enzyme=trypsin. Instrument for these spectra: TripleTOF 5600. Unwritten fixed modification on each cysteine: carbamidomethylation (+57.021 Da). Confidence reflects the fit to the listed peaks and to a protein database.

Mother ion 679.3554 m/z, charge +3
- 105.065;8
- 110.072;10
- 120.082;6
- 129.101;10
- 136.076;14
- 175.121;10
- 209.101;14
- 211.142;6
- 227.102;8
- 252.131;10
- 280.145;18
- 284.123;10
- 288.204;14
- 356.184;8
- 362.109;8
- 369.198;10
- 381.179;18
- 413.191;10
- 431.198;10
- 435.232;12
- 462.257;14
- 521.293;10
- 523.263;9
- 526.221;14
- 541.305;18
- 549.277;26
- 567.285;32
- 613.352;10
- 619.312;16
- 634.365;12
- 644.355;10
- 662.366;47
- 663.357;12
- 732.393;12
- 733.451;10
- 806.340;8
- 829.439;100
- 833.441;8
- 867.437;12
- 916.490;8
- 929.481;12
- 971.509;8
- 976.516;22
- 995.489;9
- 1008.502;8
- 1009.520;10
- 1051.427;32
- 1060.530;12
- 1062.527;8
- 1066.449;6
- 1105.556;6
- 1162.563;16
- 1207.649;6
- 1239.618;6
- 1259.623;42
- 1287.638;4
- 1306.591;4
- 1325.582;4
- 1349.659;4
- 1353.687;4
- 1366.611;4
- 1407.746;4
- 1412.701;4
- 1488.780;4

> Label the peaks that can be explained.
175.121	y1
288.204	y2
619.312	y5
732.393	y6
829.439	y7
976.516	y8
1105.556	y9
1162.563	y10
1259.623	y11
209.101	b2
280.145	b3
567.285	b6
1060.530	b11
549.277	b6-H2O
662.366	b7-H2O
284.123	int. PGE
381.179	int. PPGE
110.072	imm H
120.082	imm F

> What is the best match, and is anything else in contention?
* AHASISIPPGEFPLSDEIR (99%)

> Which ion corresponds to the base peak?
Peak m/z 829.439 -> y7: the last 7 residues (PLSDEIR), charge 1+.

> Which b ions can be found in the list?
b2, b3, b6 and b11.

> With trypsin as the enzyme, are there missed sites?
No, none.

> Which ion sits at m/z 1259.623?
m/z: 1259.623 | Ion: y11 | Description: the last 11 residues (PGEFPLSDEIR), charge 1+